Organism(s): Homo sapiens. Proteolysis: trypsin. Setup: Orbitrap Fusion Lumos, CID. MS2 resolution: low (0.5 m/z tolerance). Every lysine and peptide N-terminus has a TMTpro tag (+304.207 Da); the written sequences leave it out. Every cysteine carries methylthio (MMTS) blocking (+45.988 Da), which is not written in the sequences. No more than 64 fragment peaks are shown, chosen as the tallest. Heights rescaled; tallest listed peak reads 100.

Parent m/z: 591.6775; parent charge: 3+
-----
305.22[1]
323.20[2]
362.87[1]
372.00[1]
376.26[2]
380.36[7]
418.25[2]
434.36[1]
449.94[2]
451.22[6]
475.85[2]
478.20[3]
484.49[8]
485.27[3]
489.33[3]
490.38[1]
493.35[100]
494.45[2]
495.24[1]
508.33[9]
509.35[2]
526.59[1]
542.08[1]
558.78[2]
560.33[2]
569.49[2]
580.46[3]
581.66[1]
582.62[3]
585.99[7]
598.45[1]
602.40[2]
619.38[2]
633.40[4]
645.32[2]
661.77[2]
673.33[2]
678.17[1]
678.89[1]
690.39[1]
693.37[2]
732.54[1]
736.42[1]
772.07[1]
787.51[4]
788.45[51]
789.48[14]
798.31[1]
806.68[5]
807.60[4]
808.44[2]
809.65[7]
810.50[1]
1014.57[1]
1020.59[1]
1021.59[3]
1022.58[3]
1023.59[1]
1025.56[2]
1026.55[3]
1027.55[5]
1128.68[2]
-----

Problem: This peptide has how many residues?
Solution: Residue count: 11.

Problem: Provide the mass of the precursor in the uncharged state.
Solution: Computed: 1772.011 Da. Method: (m/z − 1.00728) × 3.

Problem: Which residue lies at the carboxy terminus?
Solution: That is lysine (K).

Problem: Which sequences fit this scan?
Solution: {"IAALDPENHGK": "firm, 99%"}

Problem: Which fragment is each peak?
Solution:
y4^2+: 380.36
b1: 418.25
y1: 451.22
y6-H2O^2+: 484.49
b2: 489.33
b2 13C: 490.38
y6^2+: 493.35
y2: 508.33
y2 13C: 509.35
b9^2+: 633.40
y3: 645.32
b5: 788.45
b5 13C: 789.48